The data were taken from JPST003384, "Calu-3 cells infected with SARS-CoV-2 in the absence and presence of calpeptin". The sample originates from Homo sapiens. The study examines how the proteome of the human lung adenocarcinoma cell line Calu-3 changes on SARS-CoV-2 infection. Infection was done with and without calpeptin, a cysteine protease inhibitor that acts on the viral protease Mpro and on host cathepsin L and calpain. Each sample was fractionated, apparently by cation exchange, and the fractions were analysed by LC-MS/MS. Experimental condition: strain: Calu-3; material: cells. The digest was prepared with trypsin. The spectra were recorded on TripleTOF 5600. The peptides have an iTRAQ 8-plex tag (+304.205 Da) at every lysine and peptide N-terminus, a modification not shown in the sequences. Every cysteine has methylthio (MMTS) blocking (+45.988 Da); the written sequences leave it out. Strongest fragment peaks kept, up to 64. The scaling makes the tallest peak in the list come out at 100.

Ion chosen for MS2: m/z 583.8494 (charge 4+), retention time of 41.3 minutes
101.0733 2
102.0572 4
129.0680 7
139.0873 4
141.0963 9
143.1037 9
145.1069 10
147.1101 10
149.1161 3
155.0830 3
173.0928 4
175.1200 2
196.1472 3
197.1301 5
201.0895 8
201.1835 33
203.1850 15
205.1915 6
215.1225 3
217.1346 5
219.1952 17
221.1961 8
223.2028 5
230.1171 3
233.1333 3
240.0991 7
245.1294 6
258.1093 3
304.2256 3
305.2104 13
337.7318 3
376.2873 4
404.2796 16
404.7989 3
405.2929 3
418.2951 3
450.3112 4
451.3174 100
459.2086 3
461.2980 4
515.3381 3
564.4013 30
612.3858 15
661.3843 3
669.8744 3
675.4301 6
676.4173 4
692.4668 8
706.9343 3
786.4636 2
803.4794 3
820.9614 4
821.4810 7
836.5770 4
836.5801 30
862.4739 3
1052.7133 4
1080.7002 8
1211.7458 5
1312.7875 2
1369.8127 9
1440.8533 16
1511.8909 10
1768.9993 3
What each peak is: {"451.32": "y1 +K", "564.40": "y2 +I", "692.47": "y3 +Q", "404.28": "b1 +V", "836.58": "b2 +K", "1080.70": "b4 +PF", "1211.75": "b5 +M", "1312.79": "b6 +T", "1369.81": "b7 +G", "1440.85": "b8 +A", "1511.89": "b9 +A", "820.96": "b10²⁺ +E", "1769.00": "b11 +Q", "675.43": "y3-NH3", "376.29": "a1", "1052.71": "a4", "217.13": "int(PF-CO)", "240.10": "int(EQ-H2O)", "245.13": "int(PF)", "258.11": "int(EQ)", "305.21": "cleaved tag"}
Match: VKPFMTGAAEQIK
Match confidence: 99%
Modified residues: only the fixed ones
Molecular formula: C85[13C]21H178N25[15N]3O27S
Theoretical neutral mass: 2331.3753 Da
Matched intensity: 53%
Backbone bonds with an ion: 11 of 12
Neutral mass: 2331.368 Da
Residues the ladder does not order: P3-F4